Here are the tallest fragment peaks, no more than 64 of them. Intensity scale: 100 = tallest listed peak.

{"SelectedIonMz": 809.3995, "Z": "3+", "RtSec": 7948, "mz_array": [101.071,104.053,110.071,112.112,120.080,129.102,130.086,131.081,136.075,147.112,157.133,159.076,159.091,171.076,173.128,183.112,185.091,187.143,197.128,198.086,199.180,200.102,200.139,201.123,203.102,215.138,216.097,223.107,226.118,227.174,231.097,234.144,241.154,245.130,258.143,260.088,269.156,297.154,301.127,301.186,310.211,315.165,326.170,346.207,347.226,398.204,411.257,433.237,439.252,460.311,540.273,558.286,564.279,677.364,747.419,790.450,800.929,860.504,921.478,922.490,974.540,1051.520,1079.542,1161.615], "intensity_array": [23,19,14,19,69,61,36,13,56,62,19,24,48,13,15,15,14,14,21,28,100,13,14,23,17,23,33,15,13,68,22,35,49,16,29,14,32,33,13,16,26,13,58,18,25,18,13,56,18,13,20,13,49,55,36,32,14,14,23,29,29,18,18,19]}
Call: GGTVTAATSSALSDGASAMLIMSAQK
Assignment confidence: 0.75
Lower-ranked matches: GGTVTAATSSALSDGASAMLIM[Oxidation]AAQK - 0.10
Another sequence also explains some of the peaks.
Precursor neutral mass: 2425.177 Da
Fragment annotation for the first candidate:
ion	m/z
y1	147.112
y1-H2O	129.102
y4	433.237
y6	677.364
y5	564.279
y1-NH3	130.086
b3	216.097
b4-H2O	297.154
y7	790.450
y2-NH3	258.143
b3-H2O	198.086
y8	921.478
imm(Q)	101.071
y10 2+	540.273
imm(M)	104.053
y3	346.207
b5-H2O	398.204
y10	1079.542
SDG internal	260.088
b4	315.165
b7	558.286

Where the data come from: Proteolysis: trypsin. The instrument in this experiment was Q Exactive; ions were fragmented by HCD.